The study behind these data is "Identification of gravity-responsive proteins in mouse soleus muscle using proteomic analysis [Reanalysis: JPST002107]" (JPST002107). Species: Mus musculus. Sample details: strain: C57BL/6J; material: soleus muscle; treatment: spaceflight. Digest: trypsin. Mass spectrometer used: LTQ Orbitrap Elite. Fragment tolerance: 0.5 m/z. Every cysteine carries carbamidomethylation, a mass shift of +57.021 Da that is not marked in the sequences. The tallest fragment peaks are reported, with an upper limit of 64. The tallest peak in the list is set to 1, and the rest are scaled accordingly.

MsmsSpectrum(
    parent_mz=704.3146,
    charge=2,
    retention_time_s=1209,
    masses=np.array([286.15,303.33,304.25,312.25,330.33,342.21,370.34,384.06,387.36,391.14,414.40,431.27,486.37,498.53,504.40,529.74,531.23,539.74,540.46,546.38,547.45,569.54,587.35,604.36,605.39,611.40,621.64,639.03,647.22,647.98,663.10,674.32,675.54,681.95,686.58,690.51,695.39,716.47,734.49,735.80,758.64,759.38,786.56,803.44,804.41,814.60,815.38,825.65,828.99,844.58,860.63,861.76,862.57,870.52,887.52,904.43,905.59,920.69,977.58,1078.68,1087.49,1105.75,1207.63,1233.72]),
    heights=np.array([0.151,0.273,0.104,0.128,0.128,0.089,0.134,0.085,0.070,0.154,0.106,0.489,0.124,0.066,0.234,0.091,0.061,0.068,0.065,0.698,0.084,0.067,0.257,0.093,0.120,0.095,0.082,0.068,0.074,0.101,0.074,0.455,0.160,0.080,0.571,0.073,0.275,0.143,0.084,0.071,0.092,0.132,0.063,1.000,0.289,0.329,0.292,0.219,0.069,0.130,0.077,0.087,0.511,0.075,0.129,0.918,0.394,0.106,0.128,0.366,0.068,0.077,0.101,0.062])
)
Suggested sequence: no confident match
Measured neutral mass: 1406.615 Da